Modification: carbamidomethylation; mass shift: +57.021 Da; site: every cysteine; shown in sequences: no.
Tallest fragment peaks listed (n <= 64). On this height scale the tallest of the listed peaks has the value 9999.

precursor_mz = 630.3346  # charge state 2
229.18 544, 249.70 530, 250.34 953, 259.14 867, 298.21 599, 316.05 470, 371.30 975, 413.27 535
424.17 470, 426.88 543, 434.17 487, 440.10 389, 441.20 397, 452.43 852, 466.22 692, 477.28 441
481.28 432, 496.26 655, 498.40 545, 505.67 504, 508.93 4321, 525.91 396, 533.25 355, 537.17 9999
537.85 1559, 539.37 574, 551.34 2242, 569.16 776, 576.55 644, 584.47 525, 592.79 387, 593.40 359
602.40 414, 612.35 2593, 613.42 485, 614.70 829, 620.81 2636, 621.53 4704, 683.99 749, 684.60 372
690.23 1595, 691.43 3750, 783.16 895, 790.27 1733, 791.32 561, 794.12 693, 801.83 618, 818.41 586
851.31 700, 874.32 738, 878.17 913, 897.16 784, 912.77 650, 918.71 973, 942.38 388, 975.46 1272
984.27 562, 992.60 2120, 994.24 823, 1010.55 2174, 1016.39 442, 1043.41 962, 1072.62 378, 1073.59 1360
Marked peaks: 691.43 -> y6+; 569.16 -> b4+; 783.16 -> b6+ +DV; 897.16 -> b7+ +N; 621.53 -> prec-H2O++
Match: FKRHDVNSTR
Chance of being right: 0.95
Elemental formula: C53H86N20O16; Theoretical neutral mass: 1258.6531 Da; Mass error: +1.3 ppm; Explained intensity: 15%; Bonds covered: 3 of 9; Organism: Homo sapiens; Order taken from the database: F1-H4, D5-V6, S8-R10

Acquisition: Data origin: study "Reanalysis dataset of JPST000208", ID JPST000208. The sample analysed here came from Homo sapiens. Sample details: material: cultured cells; health: colorectal cancer; mixed cell lines: SW480 (non-metastatic) and SW620 (metastatic). The protease here was trypsin. What were the spectra measured on? LTQ Orbitrap Velos. Fragment masses are of low resolution, good to about 0.5 m/z.